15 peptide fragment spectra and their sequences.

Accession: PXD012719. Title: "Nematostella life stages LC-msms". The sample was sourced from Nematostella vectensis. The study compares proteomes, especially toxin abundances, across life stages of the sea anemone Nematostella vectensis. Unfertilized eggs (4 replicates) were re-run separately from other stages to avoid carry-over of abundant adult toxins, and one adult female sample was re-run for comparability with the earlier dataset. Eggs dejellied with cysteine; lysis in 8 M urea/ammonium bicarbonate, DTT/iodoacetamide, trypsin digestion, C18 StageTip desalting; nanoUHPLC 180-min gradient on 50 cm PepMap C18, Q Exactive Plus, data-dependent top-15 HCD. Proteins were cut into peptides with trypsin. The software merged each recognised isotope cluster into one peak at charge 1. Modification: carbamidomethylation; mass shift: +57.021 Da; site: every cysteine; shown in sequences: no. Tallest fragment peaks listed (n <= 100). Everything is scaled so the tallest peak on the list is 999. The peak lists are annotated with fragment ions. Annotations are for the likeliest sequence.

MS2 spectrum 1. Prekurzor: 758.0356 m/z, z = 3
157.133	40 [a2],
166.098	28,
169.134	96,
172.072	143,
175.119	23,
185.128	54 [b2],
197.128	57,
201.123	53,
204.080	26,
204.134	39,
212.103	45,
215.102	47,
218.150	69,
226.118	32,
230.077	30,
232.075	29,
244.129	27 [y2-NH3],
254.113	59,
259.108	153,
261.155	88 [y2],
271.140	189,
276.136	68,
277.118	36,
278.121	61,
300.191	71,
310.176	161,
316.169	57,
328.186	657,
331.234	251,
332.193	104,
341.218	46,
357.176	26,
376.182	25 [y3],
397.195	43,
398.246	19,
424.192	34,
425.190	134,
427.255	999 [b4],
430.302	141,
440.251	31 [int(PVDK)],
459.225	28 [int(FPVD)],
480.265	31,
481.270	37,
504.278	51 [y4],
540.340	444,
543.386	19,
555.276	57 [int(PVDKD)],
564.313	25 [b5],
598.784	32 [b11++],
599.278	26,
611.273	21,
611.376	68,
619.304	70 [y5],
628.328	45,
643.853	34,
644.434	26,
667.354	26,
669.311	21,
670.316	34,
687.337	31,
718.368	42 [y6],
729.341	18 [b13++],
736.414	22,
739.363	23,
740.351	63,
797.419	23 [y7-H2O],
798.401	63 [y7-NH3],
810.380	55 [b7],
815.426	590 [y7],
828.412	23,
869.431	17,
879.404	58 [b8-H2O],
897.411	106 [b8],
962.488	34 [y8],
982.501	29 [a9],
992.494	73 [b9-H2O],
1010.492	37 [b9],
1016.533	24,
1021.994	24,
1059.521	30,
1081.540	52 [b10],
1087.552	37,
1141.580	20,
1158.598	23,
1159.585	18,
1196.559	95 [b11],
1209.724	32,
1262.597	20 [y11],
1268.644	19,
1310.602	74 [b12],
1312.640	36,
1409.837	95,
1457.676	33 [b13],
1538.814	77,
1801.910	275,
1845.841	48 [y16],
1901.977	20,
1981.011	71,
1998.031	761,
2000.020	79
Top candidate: IALEHMDSIADNFPVDKDNK (99%)
Share of listed intensity explained: 34%
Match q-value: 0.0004
From protein: T-complex protein 1 subunit epsilon (NEMVEDRAFT_v1g233945, A7RGP0)
Residues: 149-168
Species: Nematostella vectensis

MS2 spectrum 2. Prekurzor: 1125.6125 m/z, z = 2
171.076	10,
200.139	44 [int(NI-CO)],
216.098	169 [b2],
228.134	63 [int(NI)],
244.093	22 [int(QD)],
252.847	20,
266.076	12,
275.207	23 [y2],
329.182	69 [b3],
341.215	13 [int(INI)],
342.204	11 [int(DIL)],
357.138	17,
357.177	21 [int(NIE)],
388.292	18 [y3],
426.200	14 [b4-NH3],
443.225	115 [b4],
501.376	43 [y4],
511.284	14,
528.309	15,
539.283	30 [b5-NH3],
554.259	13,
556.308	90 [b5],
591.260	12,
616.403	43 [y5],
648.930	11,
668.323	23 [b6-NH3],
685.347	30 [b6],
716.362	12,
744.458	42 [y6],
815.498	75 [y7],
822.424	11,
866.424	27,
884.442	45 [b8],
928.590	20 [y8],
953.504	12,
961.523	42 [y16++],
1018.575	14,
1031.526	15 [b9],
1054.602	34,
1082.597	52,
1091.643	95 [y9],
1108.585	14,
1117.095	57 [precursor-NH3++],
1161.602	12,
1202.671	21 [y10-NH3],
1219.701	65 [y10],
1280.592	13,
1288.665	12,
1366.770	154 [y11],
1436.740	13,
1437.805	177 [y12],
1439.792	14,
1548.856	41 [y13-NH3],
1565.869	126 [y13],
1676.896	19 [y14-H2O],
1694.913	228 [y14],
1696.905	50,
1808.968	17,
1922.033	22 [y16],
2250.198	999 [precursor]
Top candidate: TNINIEQAFQYLAQDILKK (99%)
Share of listed intensity explained: 88%
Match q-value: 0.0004
From protein: Ras-related protein Rab-10 (NEMVEDRAFT_v1g160457, A7RMA6)
Residues: 155-173
Species: Nematostella vectensis

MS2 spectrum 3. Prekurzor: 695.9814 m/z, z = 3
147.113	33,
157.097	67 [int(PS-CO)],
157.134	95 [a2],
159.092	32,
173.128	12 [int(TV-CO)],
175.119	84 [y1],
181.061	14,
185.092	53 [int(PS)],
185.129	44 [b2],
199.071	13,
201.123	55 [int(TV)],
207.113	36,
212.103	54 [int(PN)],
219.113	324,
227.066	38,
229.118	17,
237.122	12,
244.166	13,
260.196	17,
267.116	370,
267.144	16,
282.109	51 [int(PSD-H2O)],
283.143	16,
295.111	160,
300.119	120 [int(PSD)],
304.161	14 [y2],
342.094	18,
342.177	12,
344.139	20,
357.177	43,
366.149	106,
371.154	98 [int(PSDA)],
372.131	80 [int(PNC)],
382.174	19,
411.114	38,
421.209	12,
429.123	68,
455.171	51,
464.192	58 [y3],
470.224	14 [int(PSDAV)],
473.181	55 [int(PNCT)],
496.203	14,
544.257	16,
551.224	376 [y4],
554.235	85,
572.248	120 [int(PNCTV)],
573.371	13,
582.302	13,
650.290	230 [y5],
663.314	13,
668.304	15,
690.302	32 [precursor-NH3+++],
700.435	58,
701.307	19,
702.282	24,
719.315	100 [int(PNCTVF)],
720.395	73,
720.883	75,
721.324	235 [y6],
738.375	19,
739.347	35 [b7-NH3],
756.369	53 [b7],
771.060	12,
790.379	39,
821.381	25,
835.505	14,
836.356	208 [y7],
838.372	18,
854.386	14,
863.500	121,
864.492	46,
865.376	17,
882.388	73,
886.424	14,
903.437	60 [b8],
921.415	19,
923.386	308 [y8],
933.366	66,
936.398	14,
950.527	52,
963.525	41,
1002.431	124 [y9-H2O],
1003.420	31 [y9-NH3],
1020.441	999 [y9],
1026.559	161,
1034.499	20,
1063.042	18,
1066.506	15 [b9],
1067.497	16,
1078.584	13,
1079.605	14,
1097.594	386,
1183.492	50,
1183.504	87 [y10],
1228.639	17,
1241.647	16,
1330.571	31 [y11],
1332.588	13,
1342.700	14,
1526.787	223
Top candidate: ALPNCTVFYPSDAVSCER (99%)
Share of listed intensity explained: 53%
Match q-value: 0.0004
From protein: transketolase (NEMVEDRAFT_v1g162417, A7RT86)
Residues: 443-460
Species: Nematostella vectensis

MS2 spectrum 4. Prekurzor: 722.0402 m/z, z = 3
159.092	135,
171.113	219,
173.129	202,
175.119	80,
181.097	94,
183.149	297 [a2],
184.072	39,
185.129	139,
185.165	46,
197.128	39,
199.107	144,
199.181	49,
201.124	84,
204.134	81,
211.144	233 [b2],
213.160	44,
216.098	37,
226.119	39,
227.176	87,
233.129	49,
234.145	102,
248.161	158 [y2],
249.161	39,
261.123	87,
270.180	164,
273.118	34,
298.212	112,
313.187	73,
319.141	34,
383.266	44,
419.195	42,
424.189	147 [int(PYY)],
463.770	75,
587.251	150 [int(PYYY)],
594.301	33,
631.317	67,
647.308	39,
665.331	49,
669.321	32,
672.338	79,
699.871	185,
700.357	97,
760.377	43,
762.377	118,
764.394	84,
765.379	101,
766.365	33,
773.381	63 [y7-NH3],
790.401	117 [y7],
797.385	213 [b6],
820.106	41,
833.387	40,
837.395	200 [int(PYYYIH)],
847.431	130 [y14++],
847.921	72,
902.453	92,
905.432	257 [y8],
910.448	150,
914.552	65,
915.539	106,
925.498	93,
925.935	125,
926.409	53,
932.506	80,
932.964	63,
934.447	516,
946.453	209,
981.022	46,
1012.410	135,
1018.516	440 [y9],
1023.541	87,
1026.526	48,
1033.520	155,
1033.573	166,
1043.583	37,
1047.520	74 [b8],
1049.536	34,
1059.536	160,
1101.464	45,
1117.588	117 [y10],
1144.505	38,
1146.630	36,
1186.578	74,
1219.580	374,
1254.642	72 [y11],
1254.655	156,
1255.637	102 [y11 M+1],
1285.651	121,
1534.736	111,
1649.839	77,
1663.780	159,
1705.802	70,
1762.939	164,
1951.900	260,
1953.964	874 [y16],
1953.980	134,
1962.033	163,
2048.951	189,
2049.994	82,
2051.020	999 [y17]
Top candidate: IPPYYYIHVLDQNSNVTK (99%)
Share of listed intensity explained: 36%
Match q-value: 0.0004
From protein: Major vault protein (NEMVEDRAFT_v1g190506, A7SJL4)
Residues: 14-31
Species: Nematostella vectensis

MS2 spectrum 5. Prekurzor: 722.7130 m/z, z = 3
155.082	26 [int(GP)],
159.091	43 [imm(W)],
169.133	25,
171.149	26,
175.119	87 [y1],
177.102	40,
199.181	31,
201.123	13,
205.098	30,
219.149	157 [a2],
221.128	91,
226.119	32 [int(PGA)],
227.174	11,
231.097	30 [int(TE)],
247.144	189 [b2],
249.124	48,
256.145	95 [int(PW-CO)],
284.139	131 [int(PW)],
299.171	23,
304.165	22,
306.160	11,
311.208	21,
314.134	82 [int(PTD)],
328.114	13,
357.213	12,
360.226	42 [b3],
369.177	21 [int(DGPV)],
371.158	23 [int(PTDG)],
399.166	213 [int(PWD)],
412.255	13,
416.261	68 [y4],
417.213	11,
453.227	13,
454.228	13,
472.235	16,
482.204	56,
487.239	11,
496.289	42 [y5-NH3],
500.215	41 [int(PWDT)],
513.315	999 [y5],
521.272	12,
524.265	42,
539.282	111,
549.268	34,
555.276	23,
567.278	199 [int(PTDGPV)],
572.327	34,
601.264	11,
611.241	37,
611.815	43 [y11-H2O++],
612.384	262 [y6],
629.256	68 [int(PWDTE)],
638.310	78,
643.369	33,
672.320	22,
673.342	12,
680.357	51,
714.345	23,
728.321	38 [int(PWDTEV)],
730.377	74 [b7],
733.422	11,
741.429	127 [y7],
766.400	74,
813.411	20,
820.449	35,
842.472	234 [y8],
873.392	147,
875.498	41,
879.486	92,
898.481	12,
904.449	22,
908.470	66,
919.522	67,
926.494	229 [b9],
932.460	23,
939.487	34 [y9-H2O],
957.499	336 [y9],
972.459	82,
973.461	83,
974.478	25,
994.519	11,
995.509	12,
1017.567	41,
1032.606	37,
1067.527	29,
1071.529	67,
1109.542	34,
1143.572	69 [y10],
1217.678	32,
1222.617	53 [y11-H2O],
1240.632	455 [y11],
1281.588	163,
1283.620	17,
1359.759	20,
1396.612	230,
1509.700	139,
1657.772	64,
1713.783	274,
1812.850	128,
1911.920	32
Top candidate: FVLPTDGPVPWDTEVPGAIR (99%)
Share of listed intensity explained: 59%
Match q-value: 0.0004
From protein: Protein OSCP1 (NEMVEDRAFT_v1g129196, A7SRX4)
Residues: 188-207
Species: Nematostella vectensis

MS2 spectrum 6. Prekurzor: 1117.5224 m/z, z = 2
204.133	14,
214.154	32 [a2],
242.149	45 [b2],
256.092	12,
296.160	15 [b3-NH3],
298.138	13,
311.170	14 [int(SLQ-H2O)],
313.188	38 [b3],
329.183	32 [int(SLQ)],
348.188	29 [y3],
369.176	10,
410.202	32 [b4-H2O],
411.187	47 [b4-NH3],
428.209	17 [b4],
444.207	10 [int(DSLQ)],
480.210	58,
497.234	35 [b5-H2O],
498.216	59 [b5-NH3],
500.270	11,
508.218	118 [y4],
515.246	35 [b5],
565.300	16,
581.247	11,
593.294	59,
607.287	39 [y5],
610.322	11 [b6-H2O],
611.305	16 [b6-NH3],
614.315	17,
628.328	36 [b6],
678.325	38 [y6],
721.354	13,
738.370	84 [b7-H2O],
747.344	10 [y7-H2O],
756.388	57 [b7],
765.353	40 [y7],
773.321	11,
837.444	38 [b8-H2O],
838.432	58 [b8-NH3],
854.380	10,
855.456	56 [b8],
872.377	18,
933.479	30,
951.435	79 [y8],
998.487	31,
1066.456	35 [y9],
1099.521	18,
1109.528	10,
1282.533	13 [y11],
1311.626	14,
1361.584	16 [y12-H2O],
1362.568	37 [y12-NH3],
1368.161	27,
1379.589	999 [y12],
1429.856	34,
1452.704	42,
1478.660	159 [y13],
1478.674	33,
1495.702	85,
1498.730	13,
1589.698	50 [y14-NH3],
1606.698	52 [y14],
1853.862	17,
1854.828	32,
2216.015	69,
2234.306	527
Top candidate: QLADSLQVPTDDWSAVCSNK (99%)
Share of listed intensity explained: 66%
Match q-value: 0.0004
From protein: long-chain-fatty-acid--CoA ligase (NEMVEDRAFT_v1g195566, A7T2D4)
Residues: 623-642
Species: Nematostella vectensis

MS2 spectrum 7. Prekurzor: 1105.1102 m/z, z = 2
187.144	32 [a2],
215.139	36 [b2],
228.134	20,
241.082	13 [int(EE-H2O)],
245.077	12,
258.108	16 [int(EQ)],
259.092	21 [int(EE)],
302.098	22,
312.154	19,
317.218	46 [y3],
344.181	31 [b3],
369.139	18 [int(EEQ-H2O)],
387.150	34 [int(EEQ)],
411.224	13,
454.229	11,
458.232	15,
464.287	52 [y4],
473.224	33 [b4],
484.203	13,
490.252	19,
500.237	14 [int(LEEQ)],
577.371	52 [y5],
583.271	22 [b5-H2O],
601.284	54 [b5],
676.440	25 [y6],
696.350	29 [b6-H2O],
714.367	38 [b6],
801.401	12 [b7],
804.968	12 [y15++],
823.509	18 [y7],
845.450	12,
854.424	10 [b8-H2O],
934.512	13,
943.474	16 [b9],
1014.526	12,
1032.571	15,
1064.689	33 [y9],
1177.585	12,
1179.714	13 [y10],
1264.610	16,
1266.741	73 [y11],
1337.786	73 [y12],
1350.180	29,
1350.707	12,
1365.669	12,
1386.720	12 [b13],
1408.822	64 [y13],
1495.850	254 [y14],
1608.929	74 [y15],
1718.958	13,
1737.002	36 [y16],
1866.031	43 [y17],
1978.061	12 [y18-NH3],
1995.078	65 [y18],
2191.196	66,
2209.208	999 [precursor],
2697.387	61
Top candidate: TLEEQISAASDKLFVLFGLK (99%)
Share of listed intensity explained: 85%
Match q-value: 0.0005
From protein: Transaldolase (NEMVEDRAFT_v1g177058, A7RF51)
Residues: 65-84
Species: Nematostella vectensis

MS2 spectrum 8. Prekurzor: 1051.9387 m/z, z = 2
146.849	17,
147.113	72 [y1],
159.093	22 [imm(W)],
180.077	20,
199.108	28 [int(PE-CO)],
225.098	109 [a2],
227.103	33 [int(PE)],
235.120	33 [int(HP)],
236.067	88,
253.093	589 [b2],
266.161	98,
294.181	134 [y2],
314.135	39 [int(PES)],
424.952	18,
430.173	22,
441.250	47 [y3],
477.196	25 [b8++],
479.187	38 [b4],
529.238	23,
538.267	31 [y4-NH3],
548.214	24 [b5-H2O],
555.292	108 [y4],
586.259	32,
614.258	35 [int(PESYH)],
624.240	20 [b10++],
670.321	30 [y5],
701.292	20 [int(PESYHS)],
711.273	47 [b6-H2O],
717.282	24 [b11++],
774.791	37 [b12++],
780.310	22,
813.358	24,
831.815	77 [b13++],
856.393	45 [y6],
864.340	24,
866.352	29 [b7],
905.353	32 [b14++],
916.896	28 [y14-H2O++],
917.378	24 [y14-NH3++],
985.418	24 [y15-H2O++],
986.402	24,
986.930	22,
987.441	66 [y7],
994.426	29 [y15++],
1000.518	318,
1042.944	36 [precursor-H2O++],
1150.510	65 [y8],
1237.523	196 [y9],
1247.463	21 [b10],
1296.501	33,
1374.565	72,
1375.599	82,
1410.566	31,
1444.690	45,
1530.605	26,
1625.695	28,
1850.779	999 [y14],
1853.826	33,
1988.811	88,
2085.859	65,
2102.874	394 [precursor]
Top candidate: DHPESYHSYMWDNFFK (99%)
Share of listed intensity explained: 74%
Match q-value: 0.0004

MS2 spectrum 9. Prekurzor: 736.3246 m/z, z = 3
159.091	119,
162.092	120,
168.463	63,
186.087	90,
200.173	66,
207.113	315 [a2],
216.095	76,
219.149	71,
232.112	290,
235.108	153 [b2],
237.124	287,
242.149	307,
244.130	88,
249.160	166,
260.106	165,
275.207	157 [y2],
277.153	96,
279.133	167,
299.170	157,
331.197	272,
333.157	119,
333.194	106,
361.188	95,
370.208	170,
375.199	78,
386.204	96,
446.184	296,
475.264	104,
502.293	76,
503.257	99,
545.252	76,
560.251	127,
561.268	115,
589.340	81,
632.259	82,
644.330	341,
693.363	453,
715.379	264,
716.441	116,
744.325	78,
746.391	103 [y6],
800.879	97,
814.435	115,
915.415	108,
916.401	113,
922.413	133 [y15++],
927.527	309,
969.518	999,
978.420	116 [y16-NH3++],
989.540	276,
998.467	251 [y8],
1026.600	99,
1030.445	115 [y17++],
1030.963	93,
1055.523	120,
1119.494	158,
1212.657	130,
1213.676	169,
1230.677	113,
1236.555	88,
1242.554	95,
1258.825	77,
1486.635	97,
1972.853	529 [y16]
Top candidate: FSEDEIDEMLHDCPVDKK (90%)
Share of listed intensity explained: 17%
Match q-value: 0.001
From protein: EF-hand domain-containing protein (NEMVEDRAFT_v1g163008, A7RUX1)
Residues: 134-151
Species: Nematostella vectensis

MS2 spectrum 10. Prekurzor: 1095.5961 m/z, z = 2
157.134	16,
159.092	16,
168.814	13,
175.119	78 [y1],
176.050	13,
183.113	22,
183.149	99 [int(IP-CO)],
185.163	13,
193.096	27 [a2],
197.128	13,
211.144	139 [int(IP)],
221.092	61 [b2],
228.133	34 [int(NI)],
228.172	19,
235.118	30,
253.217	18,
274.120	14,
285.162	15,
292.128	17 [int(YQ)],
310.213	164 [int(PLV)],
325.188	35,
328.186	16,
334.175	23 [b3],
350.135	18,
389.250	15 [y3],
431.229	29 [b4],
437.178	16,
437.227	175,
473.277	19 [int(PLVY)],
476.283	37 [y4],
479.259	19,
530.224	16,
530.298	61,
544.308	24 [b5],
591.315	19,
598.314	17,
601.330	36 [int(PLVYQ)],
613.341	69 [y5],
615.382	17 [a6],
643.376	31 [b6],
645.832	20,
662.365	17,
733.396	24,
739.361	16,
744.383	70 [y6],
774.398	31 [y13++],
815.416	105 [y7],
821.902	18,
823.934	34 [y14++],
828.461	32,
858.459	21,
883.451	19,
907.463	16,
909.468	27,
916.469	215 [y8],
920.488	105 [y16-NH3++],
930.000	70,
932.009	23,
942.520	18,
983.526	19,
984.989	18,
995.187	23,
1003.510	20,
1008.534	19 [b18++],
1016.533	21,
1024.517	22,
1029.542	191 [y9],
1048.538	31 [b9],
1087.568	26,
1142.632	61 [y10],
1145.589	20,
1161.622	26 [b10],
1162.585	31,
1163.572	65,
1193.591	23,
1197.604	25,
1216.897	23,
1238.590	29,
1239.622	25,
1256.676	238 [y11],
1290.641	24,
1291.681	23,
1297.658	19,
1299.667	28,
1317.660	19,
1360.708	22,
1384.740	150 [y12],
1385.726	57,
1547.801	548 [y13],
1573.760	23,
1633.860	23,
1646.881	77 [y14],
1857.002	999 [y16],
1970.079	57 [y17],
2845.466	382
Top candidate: GYIPLVYQNIITAMHSLTR (90%)
Share of listed intensity explained: 67%
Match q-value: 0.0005
From protein: Guanine nucleotide-binding protein subunit alpha (NEMVEDRAFT_v1g242737, A7S470)
Residues: 68-86
Species: Nematostella vectensis

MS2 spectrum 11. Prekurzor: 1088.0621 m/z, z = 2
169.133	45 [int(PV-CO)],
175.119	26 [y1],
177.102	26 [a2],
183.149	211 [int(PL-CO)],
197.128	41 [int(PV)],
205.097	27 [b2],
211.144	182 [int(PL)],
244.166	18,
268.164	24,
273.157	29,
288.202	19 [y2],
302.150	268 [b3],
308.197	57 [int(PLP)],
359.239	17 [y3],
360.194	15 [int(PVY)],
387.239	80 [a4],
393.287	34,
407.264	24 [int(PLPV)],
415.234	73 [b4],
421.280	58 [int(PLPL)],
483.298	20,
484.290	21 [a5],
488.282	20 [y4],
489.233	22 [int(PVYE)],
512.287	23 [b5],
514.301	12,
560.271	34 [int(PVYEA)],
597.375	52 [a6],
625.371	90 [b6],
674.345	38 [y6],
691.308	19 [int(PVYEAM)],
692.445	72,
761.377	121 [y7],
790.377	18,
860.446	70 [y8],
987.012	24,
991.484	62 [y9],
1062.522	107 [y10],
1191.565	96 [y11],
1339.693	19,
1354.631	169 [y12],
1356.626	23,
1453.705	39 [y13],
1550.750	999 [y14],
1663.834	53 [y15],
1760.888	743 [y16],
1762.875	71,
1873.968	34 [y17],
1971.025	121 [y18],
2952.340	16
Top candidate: GFPLPLPVYEAMVSGEEALR (99%)
Share of listed intensity explained: 92%
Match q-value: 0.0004
From protein: Gamma-glutamyltransferase (NEMVEDRAFT_v1g112072, A7SBB1)
Residues: 125-144
Species: Nematostella vectensis

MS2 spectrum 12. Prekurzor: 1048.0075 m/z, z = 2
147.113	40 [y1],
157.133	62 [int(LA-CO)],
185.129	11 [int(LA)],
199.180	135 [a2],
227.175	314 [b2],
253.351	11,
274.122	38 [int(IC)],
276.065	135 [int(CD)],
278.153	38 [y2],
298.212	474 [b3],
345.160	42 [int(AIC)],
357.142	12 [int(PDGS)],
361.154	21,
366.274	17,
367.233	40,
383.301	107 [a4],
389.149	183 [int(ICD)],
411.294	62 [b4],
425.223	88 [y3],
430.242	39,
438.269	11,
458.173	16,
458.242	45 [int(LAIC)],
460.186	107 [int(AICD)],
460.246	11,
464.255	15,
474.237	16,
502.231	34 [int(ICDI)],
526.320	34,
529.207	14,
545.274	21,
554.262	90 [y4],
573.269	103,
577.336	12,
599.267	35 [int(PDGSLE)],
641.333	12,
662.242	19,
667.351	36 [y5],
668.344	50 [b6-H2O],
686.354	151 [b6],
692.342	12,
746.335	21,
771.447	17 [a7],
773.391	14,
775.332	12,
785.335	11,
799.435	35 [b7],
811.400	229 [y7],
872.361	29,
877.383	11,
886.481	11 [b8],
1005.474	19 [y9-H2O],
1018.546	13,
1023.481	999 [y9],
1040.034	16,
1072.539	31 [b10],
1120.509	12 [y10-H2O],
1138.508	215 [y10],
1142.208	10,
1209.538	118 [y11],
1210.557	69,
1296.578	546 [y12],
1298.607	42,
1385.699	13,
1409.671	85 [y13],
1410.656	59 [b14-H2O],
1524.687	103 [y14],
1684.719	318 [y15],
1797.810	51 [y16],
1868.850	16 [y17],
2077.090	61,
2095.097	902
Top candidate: LLAICDISADPDGSLEFMK (99%)
Share of listed intensity explained: 76%
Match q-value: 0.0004
From protein: Uncharacterized protein (NEMVEDRAFT_v1g235305, A7SDG1)
Residues: 323-341
Species: Nematostella vectensis

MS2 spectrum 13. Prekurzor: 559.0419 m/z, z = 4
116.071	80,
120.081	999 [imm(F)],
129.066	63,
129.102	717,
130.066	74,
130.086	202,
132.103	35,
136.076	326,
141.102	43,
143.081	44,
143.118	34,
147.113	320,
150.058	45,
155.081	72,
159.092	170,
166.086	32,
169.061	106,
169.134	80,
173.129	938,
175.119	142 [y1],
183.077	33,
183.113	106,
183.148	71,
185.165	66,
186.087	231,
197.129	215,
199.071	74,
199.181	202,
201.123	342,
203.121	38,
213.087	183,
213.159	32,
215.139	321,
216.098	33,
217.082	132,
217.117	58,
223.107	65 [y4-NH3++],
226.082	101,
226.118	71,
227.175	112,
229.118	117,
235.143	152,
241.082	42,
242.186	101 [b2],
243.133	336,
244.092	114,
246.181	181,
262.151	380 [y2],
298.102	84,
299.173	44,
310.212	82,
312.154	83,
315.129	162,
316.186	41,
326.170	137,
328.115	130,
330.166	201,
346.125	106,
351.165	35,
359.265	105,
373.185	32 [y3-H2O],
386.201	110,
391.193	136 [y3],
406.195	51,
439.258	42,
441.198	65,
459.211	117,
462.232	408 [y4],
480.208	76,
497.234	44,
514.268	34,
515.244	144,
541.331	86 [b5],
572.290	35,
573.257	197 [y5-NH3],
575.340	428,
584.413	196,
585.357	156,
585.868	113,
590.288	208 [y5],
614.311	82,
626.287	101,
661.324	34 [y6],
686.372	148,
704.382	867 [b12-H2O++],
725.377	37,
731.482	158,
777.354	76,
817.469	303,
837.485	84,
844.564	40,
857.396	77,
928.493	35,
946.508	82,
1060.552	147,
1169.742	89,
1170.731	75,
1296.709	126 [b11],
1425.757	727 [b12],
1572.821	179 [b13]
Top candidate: KLADLIEDRLEEFAQAESR (99%)
Share of listed intensity explained: 30%
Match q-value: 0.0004
From protein: Aldehyde dehydrogenase domain-containing protein (NEMVEDRAFT_v1g89632, A7RQD4)
Residues: 69-87
Species: Nematostella vectensis

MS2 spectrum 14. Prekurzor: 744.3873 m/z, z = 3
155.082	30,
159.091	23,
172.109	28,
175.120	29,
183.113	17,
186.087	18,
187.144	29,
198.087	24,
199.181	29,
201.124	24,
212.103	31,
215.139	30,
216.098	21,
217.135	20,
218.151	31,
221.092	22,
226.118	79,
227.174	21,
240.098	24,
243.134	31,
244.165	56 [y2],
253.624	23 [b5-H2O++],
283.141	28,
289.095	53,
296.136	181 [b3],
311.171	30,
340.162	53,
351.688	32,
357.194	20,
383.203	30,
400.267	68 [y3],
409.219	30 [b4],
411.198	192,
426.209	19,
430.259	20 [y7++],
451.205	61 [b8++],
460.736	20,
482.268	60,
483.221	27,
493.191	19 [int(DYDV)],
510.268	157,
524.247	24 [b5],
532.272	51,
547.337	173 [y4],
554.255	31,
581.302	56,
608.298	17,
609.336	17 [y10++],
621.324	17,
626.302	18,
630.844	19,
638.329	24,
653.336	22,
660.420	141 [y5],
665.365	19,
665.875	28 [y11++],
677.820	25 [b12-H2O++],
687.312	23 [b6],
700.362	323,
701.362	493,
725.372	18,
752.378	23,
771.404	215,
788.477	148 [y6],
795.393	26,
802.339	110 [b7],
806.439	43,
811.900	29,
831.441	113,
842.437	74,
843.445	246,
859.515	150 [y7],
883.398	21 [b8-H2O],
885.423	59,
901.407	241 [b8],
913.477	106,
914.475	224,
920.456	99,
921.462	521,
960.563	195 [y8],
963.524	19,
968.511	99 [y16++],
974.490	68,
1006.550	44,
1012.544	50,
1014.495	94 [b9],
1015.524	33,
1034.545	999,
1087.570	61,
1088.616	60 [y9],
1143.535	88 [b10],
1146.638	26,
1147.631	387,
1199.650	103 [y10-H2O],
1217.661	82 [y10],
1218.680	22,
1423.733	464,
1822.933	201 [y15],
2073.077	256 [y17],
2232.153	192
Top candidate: TGHIDYDVLEQTAQLFRPK (99%)
Share of listed intensity explained: 30%
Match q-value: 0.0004
From protein: glycine hydroxymethyltransferase (NEMVEDRAFT_v1g184037, A7S060)
Residues: 191-209
Species: Nematostella vectensis

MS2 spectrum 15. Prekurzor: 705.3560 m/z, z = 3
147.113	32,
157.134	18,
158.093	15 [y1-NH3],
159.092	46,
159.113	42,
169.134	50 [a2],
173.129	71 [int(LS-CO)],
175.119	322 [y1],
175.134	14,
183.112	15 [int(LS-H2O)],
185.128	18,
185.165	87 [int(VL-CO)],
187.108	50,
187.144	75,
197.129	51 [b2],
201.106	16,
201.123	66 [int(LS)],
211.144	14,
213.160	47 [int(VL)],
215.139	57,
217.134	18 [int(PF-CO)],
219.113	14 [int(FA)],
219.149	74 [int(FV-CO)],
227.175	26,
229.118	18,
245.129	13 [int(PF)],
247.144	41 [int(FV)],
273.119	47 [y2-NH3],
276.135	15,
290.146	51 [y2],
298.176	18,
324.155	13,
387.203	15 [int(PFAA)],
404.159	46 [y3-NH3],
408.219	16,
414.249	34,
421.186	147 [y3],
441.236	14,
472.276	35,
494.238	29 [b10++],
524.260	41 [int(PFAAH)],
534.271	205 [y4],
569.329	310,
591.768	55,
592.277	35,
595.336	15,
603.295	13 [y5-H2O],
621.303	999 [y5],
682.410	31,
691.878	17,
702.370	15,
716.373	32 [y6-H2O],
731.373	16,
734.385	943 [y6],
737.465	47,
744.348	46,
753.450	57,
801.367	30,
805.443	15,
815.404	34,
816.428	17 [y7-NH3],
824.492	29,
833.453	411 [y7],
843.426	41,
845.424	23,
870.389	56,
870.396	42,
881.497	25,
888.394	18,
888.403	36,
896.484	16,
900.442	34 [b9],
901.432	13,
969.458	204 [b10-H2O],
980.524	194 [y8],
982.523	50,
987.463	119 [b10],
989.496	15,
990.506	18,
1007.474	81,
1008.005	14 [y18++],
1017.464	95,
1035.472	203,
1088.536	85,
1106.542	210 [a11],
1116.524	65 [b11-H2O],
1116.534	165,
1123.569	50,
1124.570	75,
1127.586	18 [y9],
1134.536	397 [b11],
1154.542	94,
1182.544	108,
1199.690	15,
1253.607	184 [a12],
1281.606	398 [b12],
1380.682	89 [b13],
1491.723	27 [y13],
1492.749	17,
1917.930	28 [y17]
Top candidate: VPFAAHGYGSFFVLSIMDR (99%)
Share of listed intensity explained: 69%
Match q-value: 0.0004
From protein: Proteasome subunit beta (NEMVEDRAFT_v1g193516, A7STW4)
Residues: 127-145
Species: Nematostella vectensis